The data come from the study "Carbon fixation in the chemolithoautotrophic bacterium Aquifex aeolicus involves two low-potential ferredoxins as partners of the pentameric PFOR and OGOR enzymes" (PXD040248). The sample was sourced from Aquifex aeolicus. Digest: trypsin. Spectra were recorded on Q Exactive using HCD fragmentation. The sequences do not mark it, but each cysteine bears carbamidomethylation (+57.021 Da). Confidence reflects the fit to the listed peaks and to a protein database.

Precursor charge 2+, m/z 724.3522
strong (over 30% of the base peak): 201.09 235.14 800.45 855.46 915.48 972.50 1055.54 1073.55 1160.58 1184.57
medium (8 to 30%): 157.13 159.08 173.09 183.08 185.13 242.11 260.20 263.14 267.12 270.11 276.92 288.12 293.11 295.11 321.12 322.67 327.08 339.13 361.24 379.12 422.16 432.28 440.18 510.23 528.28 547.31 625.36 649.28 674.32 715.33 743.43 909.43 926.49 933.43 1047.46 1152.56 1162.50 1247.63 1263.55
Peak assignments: 260.20 (y2); 361.24 (y3); 432.28 (y4); 547.31 (y5); 743.43 (y7); 800.45 (y8); 915.48 (y9); 972.50 (y10); 1073.55 (y11); 1160.58 (y12); 1247.63 (y13); 201.09 (b2); 288.12 (b3); 1055.54 (y11-H2O); 528.28 (y11-H2O++); 183.08 (b2-H2O); 270.11 (b3-H2O); 173.09 (a2); 715.33 (parent-H2O++); 159.08 (internal-AS)
Suggested sequence: EASSTGN[Deamidated]GPVDATIK (prob. 99%)
Modifications: deamidation on N7; Molecular formula: C59H98N16O26; Calculated mass: 1446.6838 Da; Precursor error: +4.2 ppm; Bond coverage: 11 of 14; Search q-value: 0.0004; Organism: Aquifex aeolicus; Observed mass: 1446.690 Da